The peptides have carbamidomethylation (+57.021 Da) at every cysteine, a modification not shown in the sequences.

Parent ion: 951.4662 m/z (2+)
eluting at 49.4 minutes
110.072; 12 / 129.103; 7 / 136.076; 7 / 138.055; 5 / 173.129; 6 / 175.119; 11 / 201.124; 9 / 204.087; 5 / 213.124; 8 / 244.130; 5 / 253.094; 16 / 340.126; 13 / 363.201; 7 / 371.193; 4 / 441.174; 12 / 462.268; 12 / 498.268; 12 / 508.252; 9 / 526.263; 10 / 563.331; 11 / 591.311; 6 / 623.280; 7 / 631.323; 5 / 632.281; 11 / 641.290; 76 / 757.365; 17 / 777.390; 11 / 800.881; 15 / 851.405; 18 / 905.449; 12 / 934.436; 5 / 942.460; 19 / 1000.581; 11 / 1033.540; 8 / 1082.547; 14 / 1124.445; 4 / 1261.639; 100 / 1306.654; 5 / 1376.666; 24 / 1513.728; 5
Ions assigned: 110.072 is immonium H, 173.129 is a2, 175.119 is y1, 201.124 is b2, 253.094 is int. HD, 340.126 is int. SHD, 363.201 is y3, 371.193 is b4-H2O, 441.174 is int. TSHD, 462.268 is y4, 498.268 is a5, 508.252 is b5-H2O, 526.263 is b5, 591.311 is y5, 623.280 is b6-H2O, 631.323 is y10²⁺, 641.290 is b6, 757.365 is y12²⁺, 777.390 is y6, 800.881 is y13²⁺, 851.405 is y14²⁺, 905.449 is y7, 942.460 is precursor-H2O²⁺, 1033.540 is y8, 1261.639 is y10, 1376.666 is y11, 1513.728 is y12
ID: SLTSHDPMKQWEVTSR - high
Molecular formula: C81H128N24O27S; Monoisotopic mass: 1900.9101 Da; Precursor neutral mass: 1900.918 Da

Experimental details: The sample originates from Homo sapiens. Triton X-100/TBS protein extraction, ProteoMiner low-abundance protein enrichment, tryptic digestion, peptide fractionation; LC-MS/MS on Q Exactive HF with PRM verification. Conditions of this sample: material: bladder tissue; method: LC-MS/MS, Q Exactive HF. Proteolysis: trypsin. Note that fragmentation was by HCD.